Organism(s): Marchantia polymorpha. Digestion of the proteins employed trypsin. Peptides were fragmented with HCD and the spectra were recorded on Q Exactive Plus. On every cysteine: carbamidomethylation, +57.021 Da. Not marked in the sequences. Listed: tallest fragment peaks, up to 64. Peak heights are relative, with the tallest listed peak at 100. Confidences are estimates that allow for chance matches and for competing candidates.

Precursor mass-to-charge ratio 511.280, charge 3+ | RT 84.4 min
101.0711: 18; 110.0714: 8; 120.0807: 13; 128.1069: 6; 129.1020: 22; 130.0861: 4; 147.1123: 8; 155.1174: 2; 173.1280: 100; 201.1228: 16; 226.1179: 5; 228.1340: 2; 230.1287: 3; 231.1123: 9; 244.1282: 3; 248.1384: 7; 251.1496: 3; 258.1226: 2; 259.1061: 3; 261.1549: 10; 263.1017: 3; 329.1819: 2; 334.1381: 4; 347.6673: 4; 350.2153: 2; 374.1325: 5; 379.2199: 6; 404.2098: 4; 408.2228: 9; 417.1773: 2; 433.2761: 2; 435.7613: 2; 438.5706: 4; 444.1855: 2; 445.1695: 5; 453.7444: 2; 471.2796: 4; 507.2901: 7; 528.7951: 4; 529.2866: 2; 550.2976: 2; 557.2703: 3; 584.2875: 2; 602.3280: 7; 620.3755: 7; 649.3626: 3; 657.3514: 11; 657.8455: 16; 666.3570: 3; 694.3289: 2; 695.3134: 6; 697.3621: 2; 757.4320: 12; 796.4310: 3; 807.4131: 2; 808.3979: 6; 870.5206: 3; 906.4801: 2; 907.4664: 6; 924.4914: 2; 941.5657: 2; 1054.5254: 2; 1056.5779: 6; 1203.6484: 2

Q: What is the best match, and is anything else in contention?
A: TVQFDAIHLVFNK, high, 99%

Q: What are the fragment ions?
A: immonium Q = 101.0711 | immonium H = 110.0714 | immonium F = 120.0807 | y1-H2O = 129.1020 | y1-NH3 = 130.0861 | y1 = 147.1123 | a2 = 173.1280 | b2 = 201.1228 | int. VQ = 228.1340 | y2-NH3 = 244.1282 | int. IH = 251.1496 | y2 = 261.1549 | int. FD = 263.1017 | b3 = 329.1819 | int. FDA = 334.1381 | int. HLV = 350.2153 | y6^2+ = 379.2199 | y3 = 408.2228 | y7^2+ = 435.7613 | y8^2+ = 471.2796 | y4 = 507.2901 | y9^2+ = 528.7951 | y10^2+ = 602.3280 | y5 = 620.3755 | y11-H2O^2+ = 657.3514 | y11-NH3^2+ = 657.8455 | y11^2+ = 666.3570 | y6 = 757.4320 | y7 = 870.5206 | y9 = 1056.5779 | y10 = 1203.6484

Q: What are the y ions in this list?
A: y1, y2, y3, y4, y5, y6, y7, y8, y9, y10 and y11.

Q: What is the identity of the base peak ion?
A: Assignment for m/z 173.1280: a2, i.e. the first 2 residues (TV), charge 1+, minus CO.

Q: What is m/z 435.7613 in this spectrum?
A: m/z: 435.7613 | Ion: y7^2+ | Description: the last 7 residues (IHLVFNK), charge 2+